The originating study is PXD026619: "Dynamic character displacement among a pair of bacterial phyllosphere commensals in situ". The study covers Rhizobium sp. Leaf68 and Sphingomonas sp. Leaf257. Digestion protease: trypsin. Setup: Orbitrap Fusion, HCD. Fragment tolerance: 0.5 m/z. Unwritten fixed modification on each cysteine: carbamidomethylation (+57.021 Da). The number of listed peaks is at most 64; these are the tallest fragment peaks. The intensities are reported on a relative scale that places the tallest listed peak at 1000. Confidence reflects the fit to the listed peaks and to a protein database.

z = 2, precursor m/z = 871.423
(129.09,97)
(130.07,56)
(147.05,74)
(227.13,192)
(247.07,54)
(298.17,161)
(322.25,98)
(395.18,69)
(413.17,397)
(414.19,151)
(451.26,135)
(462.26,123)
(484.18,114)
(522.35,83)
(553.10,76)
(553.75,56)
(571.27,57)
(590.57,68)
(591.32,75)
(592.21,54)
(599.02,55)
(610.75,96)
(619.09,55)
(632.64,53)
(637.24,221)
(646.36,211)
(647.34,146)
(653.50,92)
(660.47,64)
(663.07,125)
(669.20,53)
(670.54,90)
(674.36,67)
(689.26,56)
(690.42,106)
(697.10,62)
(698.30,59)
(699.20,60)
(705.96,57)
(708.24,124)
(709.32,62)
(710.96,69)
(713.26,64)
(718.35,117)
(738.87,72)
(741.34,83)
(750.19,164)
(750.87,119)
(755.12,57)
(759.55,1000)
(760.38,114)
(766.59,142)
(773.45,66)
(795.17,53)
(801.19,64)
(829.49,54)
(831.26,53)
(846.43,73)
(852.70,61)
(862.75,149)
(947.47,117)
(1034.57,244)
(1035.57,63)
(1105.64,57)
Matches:
* [-17.0265]-QLPEADASTQAGKWEK (0.99)
Calculated monoisotopic mass: 1740.8319 Da
Matched intensity: 49%
Backbone bonds with an ion: 12 of 15
Observed mass: 1740.831 Da
Order not fixed by the main ion series: Q1-L2, G12-K13, W14-E15
Assigned peaks: 147.05 y1, 462.26 y3, 647.34 y5, 718.35 y6, 846.43 y7, 947.47 y8, 1034.57 y9, 1105.64 y10, 610.75 y11++, 646.36 y12++, 710.96 y13++, 759.55 y14++, 322.25 b3, 451.26 b4, 522.35 b5, 637.24 b6, 708.24 b7, 129.09 y1-H2O, 829.49 y7-NH3, 690.42 b7-H2O, 862.75 precursor-H2O++, 709.32 b7 isotope, 1035.57 y9 isotope